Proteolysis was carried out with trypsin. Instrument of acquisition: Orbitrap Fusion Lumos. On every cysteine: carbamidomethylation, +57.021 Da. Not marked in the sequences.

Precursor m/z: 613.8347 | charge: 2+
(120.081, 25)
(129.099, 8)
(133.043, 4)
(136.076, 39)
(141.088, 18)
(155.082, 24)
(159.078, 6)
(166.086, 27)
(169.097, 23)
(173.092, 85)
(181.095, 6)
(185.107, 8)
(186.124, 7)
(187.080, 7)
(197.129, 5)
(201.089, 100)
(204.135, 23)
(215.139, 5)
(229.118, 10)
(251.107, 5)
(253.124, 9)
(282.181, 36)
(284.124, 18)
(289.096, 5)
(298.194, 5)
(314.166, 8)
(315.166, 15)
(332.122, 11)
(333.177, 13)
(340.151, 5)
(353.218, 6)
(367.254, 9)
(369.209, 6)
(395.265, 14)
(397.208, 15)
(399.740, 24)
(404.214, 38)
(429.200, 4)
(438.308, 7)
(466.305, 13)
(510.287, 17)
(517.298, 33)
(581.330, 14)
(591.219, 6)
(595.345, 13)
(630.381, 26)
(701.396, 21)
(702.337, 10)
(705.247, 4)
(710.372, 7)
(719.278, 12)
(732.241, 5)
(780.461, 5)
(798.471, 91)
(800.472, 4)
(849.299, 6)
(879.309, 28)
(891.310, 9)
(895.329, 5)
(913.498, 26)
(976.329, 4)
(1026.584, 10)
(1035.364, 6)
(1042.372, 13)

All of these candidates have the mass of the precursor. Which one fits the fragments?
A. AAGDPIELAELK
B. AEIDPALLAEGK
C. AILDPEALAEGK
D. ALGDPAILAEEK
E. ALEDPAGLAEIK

AEIDPALLAEGK, option B. Matching the b and y ions to the spectrum gives 0 for A, 12 for B, 6 for C, 0 for D and 6 for E.

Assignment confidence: 99%
Fragment matches: 204.135 is y2 +GK; 333.177 is y3 +E; 404.214 is y4 +A; 517.298 is y5 +L; 630.381 is y6 +L; 798.471 is y8 +PA; 399.740 is y8 2+; 913.498 is y9 +D; 1026.584 is y10 +I; 201.089 is b2 +AE; 429.200 is b4 +ID; 710.372 is b7 +PAL; 186.124 is y2-H2O; 315.166 is y3-H2O; 780.461 is y8-H2O; 173.092 is a2; 169.097 is PA internal; 229.118 is ID internal; 282.181 is PAL internal; 284.124 is DPA internal; 395.265 is PALL internal; 397.208 is IDPA internal; 466.305 is PALLA internal; 595.345 is PALLAE internal